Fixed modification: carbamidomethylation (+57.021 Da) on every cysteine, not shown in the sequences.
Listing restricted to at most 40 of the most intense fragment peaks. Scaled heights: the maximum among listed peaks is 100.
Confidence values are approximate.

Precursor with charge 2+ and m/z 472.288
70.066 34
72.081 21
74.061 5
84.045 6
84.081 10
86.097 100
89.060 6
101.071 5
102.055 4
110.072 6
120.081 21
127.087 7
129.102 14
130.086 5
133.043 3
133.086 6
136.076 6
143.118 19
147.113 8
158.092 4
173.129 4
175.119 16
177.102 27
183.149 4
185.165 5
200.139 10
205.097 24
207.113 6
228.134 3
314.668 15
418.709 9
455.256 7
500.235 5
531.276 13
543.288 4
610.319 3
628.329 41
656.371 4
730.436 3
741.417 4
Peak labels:
- y1 +R, 175.119
- y6, 730.436
- b5, 543.288
- b6 +I, 656.371
- y1-NH3, 158.092
- imm E-H2O, 84.045
- imm L/I, 86.097
- imm E, 102.055
Proposed sequence: RGIESILR
Match confidence: 95%
Modified residues: none
Explained intensity: 28%
Bond coverage: 4 of 7
Measured neutral mass: 942.561 Da
Order not shown by the fragments: R1-G2, I3-S5

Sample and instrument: Runs compare knockout and wild-type samples across two acquisition batches. The later batch pairs liver and lung samples from individual knockout and wild-type animals; the earlier batch splits samples into H and L groups. Proteolysis was carried out with trypsin. Fragmentation used: HCD.